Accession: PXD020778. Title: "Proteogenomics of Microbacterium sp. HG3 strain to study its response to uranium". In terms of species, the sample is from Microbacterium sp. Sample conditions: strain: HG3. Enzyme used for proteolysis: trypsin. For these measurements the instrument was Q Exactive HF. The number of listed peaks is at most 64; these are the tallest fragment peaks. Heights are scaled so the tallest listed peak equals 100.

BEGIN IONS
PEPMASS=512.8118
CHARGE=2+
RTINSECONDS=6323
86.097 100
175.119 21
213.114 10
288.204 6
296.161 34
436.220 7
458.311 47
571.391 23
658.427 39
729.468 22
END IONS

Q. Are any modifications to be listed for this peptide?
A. Yes, report cyclisation to pyroglutamate on the N-terminus.

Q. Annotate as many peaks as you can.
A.
* 175.119 = y1
* 288.204 = y2
* 458.311 = y4
* 571.391 = y5
* 658.427 = y6
* 729.468 = y7
* 296.161 = b3
* 436.220 = b5-18
* 86.097 = imm. L/I

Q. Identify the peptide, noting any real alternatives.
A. (pyro)-QALASLGLLR
Conf.: firm, 99%

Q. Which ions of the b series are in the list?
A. b3.

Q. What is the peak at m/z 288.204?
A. m/z 288.204 is assigned as y2, that is, the last 2 residues (LR), charge 1+.

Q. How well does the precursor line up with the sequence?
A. Referenced to the computed m/z of 512.8111, the error is +1.3 ppm.

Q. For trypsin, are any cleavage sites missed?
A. Zero.